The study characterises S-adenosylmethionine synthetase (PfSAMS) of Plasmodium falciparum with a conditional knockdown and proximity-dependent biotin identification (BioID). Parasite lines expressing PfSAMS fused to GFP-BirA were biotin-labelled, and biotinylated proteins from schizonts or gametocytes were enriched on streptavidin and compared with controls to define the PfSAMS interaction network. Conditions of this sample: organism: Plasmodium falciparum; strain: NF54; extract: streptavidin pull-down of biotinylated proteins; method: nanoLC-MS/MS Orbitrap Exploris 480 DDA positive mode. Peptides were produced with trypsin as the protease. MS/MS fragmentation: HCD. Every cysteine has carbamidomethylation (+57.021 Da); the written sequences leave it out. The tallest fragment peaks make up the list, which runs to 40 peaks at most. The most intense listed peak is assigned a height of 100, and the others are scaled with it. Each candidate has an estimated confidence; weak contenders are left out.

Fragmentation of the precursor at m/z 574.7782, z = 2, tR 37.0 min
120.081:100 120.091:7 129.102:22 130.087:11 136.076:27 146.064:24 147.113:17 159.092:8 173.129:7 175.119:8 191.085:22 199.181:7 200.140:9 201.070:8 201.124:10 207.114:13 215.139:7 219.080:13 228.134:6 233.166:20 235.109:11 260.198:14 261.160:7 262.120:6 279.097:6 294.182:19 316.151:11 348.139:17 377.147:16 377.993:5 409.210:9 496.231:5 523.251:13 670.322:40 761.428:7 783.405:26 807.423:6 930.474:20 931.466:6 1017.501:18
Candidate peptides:
#1 MSFIFNDFK (confidence 99%)
Chemical formula: C55H77N11O14S | Precursor error: +4.0 ppm | Explained intensity: 70% | Stretches of unproven order: none
Annotated peaks:
- 120.081: immonium F
- 129.102: y1-H2O
- 130.087: y1-NH3
- 147.113: y1
- 191.085: a2
- 201.070: b2-H2O
- 207.114: internal SF-CO
- 219.080: b2
- 233.166: internal FI-CO
- 235.109: internal SF
- 261.160: internal FI
- 262.120: internal FN
- 294.182: y2
- 348.139: b3-H2O
- 377.147: internal FND
- 409.210: y3
- 523.251: y4
- 670.322: y5
- 783.405: y6
- 930.474: y7
- 1017.501: y8